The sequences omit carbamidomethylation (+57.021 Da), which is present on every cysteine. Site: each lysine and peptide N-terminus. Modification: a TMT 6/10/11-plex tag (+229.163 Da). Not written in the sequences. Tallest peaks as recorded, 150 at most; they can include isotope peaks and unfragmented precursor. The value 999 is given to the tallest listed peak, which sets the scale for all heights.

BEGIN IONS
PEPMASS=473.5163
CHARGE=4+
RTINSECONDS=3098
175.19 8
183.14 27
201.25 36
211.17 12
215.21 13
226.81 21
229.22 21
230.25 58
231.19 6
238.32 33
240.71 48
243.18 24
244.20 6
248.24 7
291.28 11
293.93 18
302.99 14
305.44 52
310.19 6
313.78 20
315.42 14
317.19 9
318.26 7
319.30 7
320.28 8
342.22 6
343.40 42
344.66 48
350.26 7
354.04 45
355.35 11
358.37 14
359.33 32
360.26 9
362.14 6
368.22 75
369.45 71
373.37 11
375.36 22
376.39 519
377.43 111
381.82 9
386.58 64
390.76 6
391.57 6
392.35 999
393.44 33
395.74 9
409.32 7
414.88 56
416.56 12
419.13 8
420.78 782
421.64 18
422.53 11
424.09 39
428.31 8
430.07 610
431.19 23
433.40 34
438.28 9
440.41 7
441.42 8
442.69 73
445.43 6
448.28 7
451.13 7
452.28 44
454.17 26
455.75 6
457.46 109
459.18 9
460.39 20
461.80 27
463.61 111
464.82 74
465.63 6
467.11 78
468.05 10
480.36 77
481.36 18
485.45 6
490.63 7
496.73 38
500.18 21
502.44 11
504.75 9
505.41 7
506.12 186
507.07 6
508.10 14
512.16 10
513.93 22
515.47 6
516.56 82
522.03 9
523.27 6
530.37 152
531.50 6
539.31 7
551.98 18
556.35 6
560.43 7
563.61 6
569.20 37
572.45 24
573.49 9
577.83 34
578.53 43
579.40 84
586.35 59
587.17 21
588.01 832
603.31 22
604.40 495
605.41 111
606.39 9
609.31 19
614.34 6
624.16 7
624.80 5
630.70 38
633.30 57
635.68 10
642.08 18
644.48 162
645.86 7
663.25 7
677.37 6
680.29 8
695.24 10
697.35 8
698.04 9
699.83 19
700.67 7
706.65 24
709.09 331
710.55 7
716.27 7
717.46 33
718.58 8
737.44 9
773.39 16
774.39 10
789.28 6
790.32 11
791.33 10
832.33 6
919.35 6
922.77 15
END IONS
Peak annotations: 376.39 -> y1+, 604.40 -> y3+, 717.46 -> y4+, 513.93 -> y7++, 577.83 -> y8++, 706.65 -> y10++, 343.40 -> b1+, 480.36 -> b2+, 461.80 -> b6++, 530.37 -> b7++, 588.01 -> b8++, 392.35 -> b8+++, 644.48 -> b9++, 430.07 -> b9+++, 709.09 -> b10++, 506.12 -> b11+++, 457.46 -> y2-H2O+, 377.43 -> y1+ 13C, 481.36 -> b2+ 13C, 605.41 -> y3+ 13C, 718.58 -> y4+ 13C
First choice: IHEQQGHDIEVK
P(correct): 99%
PTMs: only the fixed ones
Monoisotopic mass: 1890.0365 Da
Matched intensity: 59%
Cleavages seen: 10 of 11
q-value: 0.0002
Protein's organism: Paratrimastix pyriformis
Observed mass: 1890.036 Da
Stretches of unproven order: E3-Q4

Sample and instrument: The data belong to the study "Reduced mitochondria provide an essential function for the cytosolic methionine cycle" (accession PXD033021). Sample species: Paratrimastix pyriformis. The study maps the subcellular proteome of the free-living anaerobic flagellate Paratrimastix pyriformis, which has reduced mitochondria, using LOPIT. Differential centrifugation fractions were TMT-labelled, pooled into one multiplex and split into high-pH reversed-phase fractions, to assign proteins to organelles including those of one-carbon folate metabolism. Sample conditions: material: cells; tmt channels: differential centrifugation subcellular fractions (LOPIT). Proteolysis was carried out with trypsin. Acquisition: CID on Orbitrap Fusion. Fragments were measured at unit resolution, so match them within 0.5 m/z.